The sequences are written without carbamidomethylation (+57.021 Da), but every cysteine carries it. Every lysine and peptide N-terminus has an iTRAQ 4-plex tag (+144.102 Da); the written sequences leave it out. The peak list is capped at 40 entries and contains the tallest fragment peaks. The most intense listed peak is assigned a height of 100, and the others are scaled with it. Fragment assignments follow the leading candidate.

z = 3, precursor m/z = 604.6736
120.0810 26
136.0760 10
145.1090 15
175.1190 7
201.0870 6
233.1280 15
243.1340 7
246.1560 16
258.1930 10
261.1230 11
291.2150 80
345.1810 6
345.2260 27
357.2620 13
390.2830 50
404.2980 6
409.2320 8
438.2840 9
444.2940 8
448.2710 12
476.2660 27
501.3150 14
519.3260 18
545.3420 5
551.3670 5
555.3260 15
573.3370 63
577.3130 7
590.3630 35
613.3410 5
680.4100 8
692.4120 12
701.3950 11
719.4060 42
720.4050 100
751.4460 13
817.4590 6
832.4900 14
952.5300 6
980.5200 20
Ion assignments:
120.0810: immonium F
136.0760: immonium Y
145.1090: tag ion
201.0870: internal EA
233.1280: internal PY-CO
243.1340: internal IE
258.1930: b1
261.1230: internal PY
291.2150: y1
357.2620: b2
390.2830: y2
444.2940: b3
501.3150: y3-H2O
519.3260: y3
545.3420: a4
555.3260: b4-H2O
573.3370: b4
590.3630: y4
692.4120: a5
701.3950: y5-H2O
719.4060: y5
720.4050: b5
817.4590: b6
832.4900: y6
952.5300: a7
980.5200: b7
Top hit: LVSEFPYIEAEVK (99%)
PTMs: only the fixed ones
Elemental formula: C80[13C]6H134N16[15N]2O24
Calculated monoisotopic mass: 1810.9960 Da
Error: +1.6 ppm
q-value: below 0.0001
Protein match: Glycerol-3-phosphate dehydrogenase, mitochondrial (Gpd2, Q64521)
Position in protein: 526-538
Neutral mass: 1810.999 Da
Residues whose order the peaks leave open: none

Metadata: Organism of origin: Mus musculus. Experimental condition: material: sperm; itraq mix: Cmtm4 knockout and wild type. enzyme=trypsin. Data were collected on Q Exactive.